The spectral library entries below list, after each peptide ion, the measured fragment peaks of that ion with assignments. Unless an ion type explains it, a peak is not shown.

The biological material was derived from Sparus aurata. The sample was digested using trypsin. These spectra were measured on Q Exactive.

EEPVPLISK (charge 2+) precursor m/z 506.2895
m/z 70.066, Int. 1.00 = imm P; m/z 72.081, Int. 0.73 = imm V; m/z 84.045, Int. 0.25 = imm E-H2O; m/z 84.081, Int. 0.14 = imm K-NH3; m/z 86.097, Int. 1.00 = imm L/I; m/z 102.055, Int. 0.22 = a1; m/z 129.102, Int. 0.18 = y1-H2O; m/z 130.086, Int. 0.08 = y1-NH3;
m/z 147.112, Int. 0.16 = y1; m/z 169.133, Int. 0.65 = internal-PV-CO; m/z 183.148, Int. 0.09 = internal-PL-CO; m/z 197.128, Int. 0.29 = internal-PV; m/z 211.143, Int. 0.22 = internal-PL; m/z 231.097, Int. 0.34 = a2; m/z 234.144, Int. 0.16 = y2; m/z 241.081, Int. 0.16 = b2-H2O;
m/z 259.091, Int. 0.11 = b2; m/z 279.185, Int. 0.08 = y5++; m/z 324.227, Int. 0.12 = internal-PLI; m/z 338.133, Int. 0.09 = b3-H2O; m/z 347.227, Int. 0.11 = y3; m/z 377.246, Int. 0.12 = y7++; m/z 557.363, Int. 0.71 = y5; m/z 753.484, Int. 0.15 = y7
Posterior probability: 0.99